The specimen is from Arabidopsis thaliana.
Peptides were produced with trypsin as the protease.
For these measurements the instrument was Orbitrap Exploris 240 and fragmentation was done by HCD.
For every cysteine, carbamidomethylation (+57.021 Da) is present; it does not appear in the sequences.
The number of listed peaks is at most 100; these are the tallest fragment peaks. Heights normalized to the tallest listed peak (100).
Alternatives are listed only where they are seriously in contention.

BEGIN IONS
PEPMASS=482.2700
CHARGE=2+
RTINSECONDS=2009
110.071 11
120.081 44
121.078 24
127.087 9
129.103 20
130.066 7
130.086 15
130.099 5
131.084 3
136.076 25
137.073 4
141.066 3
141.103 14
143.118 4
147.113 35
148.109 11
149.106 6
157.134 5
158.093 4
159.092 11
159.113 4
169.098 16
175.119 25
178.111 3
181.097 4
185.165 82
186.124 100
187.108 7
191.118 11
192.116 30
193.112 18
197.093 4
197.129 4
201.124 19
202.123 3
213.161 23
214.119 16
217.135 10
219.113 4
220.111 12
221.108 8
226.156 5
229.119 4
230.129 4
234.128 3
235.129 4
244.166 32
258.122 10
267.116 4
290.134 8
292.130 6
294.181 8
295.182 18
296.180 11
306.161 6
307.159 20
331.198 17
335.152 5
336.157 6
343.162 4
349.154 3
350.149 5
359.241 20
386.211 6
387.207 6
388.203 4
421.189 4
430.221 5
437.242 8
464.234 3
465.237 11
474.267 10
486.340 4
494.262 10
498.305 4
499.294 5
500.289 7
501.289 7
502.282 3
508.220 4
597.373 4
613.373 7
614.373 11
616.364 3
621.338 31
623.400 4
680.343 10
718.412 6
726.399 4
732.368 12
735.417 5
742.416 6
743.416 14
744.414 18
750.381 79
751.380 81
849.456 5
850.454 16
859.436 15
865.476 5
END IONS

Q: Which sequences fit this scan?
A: {"IVAWYSPK": "high"}

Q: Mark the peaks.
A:
147.113  y1 +K
244.166  y2 +P
331.198  y3 +S
494.262  y4 +Y
680.343  y5 +W
751.380  y6 +A
850.454  y7 +V
213.161  b2 +IV
129.103  y1-H2O
130.086  y1-NH3
226.156  y2-H2O
185.165  a2
421.189  internal AWY
508.220  internal AWYS
136.076  immonium Y
159.092  immonium W
Probably mixed in: NVEFDALR, charge 2, m/z 482.25; its peaks: y1 175.119, b2 214.119, b3 343.162, y3 359.241, y4 474.267, y5 621.338, y6 750.381